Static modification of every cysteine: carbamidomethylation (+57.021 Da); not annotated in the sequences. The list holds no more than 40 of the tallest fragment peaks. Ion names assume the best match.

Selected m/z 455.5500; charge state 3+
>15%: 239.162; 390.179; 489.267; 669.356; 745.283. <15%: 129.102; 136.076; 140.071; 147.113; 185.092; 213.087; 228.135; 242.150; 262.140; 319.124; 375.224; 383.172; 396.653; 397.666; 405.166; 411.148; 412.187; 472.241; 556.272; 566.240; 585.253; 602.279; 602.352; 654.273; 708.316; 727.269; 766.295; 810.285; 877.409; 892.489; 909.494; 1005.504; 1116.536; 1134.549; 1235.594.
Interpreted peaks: [(745.283, "b6-H2O"), (489.267, "y4"), (262.140, "y2"), (129.102, "y1-H2O"), (1116.536, "y9-H2O"), (375.224, "y3"), (472.241, "y4-NH3"), (1005.504, "y8"), (585.253, "b5-H2O"), (877.409, "y7"), (147.113, "y1"), (602.352, "y5"), (1235.594, "y10"), (1134.549, "y9"), (213.087, "b2-H2O")]
Peptide candidates: {"ETEKDCLNLDK": "very high"}
Modifications: only the fixed ones; Chemical formula: C55H93N15O23S; Calculated monoisotopic mass: 1363.6289 Da; Taxon: Homo sapiens; Order not fixed by the main ion series: D5-C6

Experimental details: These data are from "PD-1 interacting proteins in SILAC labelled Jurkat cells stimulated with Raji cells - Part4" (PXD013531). The sample derives from Homo sapiens. Sample conditions: strain: Jurkat T cells with heavy-labelled Raji B cells; material: PD-1-OST affinity-purified complexes from cell lysate; extract: Strep-Tactin affinity purification. The peptides result from digestion with trypsin. These spectra were measured on Orbitrap Fusion Lumos. Fragment m/z values are singly charged equivalents where a charge could be assigned, and as recorded otherwise.